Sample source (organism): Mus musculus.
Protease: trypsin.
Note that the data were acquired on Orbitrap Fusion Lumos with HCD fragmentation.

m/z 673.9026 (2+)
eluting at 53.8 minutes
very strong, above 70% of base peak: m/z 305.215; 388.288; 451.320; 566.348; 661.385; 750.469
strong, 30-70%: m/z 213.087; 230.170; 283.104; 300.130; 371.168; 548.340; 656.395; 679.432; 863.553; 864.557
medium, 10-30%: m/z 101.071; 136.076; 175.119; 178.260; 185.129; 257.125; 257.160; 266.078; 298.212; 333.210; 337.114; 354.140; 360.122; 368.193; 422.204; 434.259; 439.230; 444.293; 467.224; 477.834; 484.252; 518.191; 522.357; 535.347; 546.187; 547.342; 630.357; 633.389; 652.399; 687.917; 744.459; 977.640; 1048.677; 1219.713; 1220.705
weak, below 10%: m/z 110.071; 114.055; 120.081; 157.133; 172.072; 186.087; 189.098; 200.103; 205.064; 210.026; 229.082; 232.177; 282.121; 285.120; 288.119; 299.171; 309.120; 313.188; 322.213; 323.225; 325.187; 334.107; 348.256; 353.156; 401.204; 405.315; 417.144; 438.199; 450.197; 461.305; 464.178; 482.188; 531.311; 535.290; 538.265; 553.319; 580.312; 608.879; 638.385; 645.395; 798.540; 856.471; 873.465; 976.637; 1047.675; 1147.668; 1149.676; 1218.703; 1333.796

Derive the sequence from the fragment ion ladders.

In neutral form, the 2+ precursor at m/z 673.9026 has a mass of 1345.791 Da.

With water plus a proton (19.018) as the starting point, the y ladder from the C-terminus reads:
y1 451.320: +432.302 = K(+304.21)
y2 566.348: +115.028 = D
y3 679.432: +113.084 = L/I
y4 750.469: +71.037 = A
y5 863.553: +113.084 = L/I
y6 976.637: +113.084 = L/I
y7 1047.675: +71.038 = A
From the last y ion up to MH+: 299.12 = an unresolved gap

b fragments, read from the N-terminus, starting with one proton (1.007):
b2 172.072: +171.065 = a gap that may be G + N (this step gives no order)
b3 300.130: +128.058 = Q
b4 371.168: +71.038 = A
b5 484.252: +113.084 = L/I

Reading, N- to C-terminus: [171.065 Da]QALLALDK(+304.21) (unresolved stretches are given as masses). Mass does not tell L from I, so L stands for either.

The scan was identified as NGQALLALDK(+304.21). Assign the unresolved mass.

NG weighs 171.064, for the gap of 171.065.
The whole peptide comes to 1345.789 Da, against 1345.791 measured.

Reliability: 99%
Interpreted peaks:
m/z 451.320: y1
m/z 750.469: y4
m/z 566.348: y2
m/z 305.215: cleaved tag
m/z 300.130: b3
m/z 679.432: y3
m/z 371.168: b4
m/z 863.553: y5
m/z 283.104: b3-NH3
m/z 548.340: y2-H2O
m/z 354.140: b4-NH3
m/z 101.071: imm(Q)
m/z 467.224: b5-NH3
m/z 257.125: int(GQA)
m/z 484.252: b5
m/z 298.212: int(ALL)
m/z 976.637: y6
m/z 172.072: b2
m/z 353.156: b4-H2O
m/z 282.121: b3-H2O
m/z 580.312: b6-NH3
m/z 313.188: int(QAL)
m/z 1047.675: y7